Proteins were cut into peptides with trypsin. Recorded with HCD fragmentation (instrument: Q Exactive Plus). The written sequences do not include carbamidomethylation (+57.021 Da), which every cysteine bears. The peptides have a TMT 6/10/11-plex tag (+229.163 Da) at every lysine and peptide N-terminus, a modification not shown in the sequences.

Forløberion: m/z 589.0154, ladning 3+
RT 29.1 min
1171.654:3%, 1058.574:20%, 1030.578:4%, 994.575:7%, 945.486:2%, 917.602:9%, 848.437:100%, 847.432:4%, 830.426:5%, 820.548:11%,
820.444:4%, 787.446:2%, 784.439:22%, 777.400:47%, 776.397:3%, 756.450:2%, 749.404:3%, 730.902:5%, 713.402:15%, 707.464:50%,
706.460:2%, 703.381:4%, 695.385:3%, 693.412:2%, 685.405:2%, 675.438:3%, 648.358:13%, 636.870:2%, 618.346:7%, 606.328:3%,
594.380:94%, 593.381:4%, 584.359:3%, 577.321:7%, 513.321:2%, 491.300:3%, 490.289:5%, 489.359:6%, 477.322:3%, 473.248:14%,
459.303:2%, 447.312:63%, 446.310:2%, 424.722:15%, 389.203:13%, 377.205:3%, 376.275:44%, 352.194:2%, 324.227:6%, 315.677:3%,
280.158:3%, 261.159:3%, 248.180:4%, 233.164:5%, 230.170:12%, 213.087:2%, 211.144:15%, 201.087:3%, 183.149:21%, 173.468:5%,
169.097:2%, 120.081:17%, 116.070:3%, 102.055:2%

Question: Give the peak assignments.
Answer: 376.275 y1, 447.312 y2, 594.380 y3, 707.464 y4, 820.548 y5, 917.602 y6, 459.303 y6 2+, 377.205 b1, 490.289 b2, 577.321 b3, 648.358 b4, 777.400 b5, 848.437 b6, 945.486 b7, 1058.574 b8, 1171.654 b9, 513.321 b3-CH4SO, 584.359 b4-CH4SO, 713.402 b5-CH4SO, 784.439 b6-CH4SO, 830.426 b6-H2O, 994.575 b8-CH4SO, 749.404 a5, 820.444 a6, 1030.578 a8, 169.097 AP internal, 183.149 PI-CO internal, 201.087 AE internal, 211.144 PI internal, 233.164 LF-CO internal, 261.159 LF internal, 324.227 PIL internal, 102.055 E immonium, 120.081 F immonium, 230.170 intact tag

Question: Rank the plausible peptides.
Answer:
1) M[Oxidation]ISAEAPILFAK | high

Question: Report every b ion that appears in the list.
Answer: b1, b2, b3, b4, b5, b6, b7, b8 and b9.

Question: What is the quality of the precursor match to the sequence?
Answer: By calculation the m/z is 589.0160, which means an error of -1.0 ppm.

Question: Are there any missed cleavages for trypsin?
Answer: Missed sites: 0.